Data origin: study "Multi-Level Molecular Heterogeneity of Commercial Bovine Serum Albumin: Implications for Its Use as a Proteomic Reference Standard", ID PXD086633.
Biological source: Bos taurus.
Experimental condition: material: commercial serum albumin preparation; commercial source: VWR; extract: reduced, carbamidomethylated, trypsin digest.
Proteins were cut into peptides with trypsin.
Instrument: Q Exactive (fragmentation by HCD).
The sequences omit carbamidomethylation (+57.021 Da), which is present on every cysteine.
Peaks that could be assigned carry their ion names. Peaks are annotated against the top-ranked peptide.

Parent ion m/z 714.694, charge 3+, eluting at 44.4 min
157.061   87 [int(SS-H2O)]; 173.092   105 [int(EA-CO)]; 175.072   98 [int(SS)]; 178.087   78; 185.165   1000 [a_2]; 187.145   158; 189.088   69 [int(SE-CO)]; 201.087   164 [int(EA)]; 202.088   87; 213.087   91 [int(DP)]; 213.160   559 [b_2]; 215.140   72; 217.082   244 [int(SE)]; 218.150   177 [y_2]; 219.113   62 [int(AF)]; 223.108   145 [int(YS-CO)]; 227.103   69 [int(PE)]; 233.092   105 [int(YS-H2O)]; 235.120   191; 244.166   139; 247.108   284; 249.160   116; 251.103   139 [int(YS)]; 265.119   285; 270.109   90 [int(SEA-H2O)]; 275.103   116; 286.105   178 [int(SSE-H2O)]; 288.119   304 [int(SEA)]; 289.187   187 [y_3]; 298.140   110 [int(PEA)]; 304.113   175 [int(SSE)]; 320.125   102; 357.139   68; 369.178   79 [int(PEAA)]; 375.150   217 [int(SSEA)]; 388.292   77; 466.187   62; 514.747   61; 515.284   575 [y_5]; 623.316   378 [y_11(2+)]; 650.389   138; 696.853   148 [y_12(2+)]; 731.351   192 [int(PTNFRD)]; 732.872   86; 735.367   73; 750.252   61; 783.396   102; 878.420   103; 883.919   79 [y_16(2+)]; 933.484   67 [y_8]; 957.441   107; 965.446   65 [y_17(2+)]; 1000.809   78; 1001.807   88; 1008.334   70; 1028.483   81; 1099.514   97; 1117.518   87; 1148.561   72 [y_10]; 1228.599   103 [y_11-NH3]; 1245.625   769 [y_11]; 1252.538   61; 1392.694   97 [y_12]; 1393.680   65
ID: VLYSSEAFPTNFRDPEAAK, probability 0.99
Calculated mass: 2141.0429 Da; Bond coverage: 9 of 18; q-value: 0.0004; Measured neutral mass: 2141.060 Da